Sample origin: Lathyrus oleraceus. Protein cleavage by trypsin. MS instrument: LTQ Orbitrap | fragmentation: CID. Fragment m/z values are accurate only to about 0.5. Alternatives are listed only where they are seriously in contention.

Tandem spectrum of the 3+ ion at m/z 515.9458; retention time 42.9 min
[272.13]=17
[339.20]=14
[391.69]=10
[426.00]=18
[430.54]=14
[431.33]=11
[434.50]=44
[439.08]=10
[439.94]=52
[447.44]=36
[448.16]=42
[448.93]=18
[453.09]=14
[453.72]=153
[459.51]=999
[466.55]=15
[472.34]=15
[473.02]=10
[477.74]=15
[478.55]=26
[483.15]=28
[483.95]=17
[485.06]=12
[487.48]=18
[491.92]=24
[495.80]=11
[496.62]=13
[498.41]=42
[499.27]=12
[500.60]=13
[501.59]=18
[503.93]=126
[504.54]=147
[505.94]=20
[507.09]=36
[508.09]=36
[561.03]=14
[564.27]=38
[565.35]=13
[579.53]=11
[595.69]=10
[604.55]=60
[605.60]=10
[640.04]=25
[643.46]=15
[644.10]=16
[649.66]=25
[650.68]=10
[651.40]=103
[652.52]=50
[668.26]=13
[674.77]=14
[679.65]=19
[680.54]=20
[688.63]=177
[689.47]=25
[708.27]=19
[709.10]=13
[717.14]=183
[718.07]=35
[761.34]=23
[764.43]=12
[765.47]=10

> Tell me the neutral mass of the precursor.
By the relation M = (m/z − 1.00728) × 3, M is 1544.816 Da.

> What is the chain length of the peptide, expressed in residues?
15 residues.

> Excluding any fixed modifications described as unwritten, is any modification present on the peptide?
No, none to report.

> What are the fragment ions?
b9++ = 448.16, y13+++ = 459.51, b10++ = 491.92, y9++ = 503.93, y5 = 564.27, y5 13C = 565.35, y11++ = 604.55, y12++ = 640.04, y6 = 651.40, y6 13C = 652.52, y13++ = 688.63, y14++ = 717.14

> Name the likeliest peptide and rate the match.
IGPASNKNLSTQTSK 0.99